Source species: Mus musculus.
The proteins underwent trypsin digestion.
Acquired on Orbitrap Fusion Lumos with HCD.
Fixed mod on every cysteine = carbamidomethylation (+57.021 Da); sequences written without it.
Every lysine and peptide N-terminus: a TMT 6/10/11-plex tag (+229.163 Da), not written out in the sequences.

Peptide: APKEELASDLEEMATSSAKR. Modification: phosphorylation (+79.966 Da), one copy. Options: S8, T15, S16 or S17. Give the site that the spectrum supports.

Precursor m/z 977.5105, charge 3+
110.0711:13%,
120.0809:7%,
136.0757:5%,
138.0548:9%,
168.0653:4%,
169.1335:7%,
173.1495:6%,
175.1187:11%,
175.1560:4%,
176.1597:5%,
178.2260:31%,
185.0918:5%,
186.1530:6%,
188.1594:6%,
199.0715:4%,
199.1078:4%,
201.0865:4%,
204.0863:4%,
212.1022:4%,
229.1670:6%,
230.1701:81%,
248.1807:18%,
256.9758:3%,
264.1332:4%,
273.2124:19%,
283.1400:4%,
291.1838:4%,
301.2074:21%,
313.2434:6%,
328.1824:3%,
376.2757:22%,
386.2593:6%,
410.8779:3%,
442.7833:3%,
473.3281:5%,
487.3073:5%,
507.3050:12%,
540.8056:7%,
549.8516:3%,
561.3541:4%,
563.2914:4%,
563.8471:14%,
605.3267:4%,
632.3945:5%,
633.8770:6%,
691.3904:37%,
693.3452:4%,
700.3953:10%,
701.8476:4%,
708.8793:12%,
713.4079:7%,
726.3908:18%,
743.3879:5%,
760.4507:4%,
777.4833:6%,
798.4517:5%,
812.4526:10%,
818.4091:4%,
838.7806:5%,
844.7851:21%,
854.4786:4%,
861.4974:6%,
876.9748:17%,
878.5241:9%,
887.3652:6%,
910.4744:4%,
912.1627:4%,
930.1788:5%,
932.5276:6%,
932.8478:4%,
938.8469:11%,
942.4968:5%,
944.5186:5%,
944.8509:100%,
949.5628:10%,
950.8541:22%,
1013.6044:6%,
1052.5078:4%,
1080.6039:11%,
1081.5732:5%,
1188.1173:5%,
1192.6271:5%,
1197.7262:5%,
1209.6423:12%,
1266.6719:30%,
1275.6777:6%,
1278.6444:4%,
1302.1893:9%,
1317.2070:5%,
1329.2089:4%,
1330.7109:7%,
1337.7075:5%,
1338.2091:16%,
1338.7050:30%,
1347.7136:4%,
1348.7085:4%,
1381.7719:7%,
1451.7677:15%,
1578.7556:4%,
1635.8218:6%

Ion(s) y11++ at 726.3908, y9+ at 1209.6423 and y11+ at 1451.7677: match for S8, no match for T15. Ion evidence (y11++ at 726.3908, y9+ at 1209.6423 and y11+ at 1451.7677) fits S8, not S16. On the basis of y11++ at 726.3908, y9+ at 1209.6423 and y11+ at 1451.7677, the site that fits is S8, not S17. The modification is located at S8, i.e. APKEELAS[+79.9663]DLEEMATSSAKR.

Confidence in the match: firm, 99%
Ions assigned:
175.1187  y1+
777.4833  y5+
878.5241  y6+
949.5628  y7+
1080.6039  y8+
540.8056  y8++
1209.6423  y9+
605.3267  y9++
1451.7677  y11+
726.3908  y11++
301.2074  b1+
442.7833  b4++
1013.6044  b5+
507.3050  b5++
563.8471  b6++
1197.7262  b7+
760.4507  y5-NH3+
861.4974  y6-NH3+
932.5276  y7-NH3+
1192.6271  y9-NH3+
1635.8218  y13-H3PO4+
818.4091  y13-H3PO4++
910.4744  y15-H3PO4++
1266.6719  y19-H3PO4++
633.8770  b8-H3PO4++
1381.7719  b9-H3PO4+
691.3904  b9-H3PO4++
812.4526  b11-H3PO4++
876.9748  b12-H3PO4++
942.4968  b13-H3PO4++
273.2124  a1+
944.8509  parent-H3PO4+++
487.3073  KE internal
713.4079  PKEE internal
230.1701  cleaved tag